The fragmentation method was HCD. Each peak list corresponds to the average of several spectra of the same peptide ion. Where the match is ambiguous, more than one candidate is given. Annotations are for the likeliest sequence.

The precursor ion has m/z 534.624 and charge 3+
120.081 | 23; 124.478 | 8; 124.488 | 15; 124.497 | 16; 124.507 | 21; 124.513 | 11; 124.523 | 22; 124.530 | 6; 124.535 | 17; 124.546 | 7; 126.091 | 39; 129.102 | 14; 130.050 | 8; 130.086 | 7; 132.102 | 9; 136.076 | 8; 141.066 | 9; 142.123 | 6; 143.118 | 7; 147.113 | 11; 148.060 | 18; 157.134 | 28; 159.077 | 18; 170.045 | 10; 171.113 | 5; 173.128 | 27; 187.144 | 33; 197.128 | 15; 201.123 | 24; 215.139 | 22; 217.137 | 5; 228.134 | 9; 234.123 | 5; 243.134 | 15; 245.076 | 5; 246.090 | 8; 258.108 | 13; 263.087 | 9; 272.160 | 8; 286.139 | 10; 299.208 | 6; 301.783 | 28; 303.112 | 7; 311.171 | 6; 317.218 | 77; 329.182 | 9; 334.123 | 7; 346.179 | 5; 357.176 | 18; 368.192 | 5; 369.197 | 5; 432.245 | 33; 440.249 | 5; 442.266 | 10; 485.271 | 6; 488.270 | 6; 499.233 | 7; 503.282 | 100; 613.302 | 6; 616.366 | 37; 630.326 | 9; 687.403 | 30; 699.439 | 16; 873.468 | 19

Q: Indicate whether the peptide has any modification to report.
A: Yes. The peptide carries the following: acetylation on K14.

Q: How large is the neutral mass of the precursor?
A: 1600.850 Da, calculated as (m/z − 1.00728) × 3.

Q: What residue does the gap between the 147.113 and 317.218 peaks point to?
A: The gap amounts to 170.105; the matching residue is lysine (K) with acetylation at residue mass 170.106.

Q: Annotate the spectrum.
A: 126.091 [imm. K(ac)-NH3]; 129.102 [y1-H2O+]; 130.086 [y1-NH3+]; 143.118 [imm. K(ac)]; 147.113 [y1+]; 187.144 [a2+]; 197.128 [b2-H2O+]; 215.139 [b2+]; 228.134 [int. LN]; 246.090 [int. NM]; 258.108 [int. GEA]; 286.139 [int. DK(ac)]; 299.208 [y2-H2O+]; 303.112 [int. NMG]; 311.171 [int. TLN-H2O]; 317.218 [y2+]; 329.182 [int. TLN]; 357.176 [int. ADK(ac)]; 432.245 [y3+]; 442.266 [b4+]; 485.271 [y4-H2O+]; 503.282 [y4+]; 613.302 [b6-NH3+]; 616.366 [y5+]; 630.326 [b6+]; 687.403 [y6+]; 873.468 [y8+]

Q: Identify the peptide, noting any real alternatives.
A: ITLNMGVGEAIADK(ac)K
Confidence: 0.99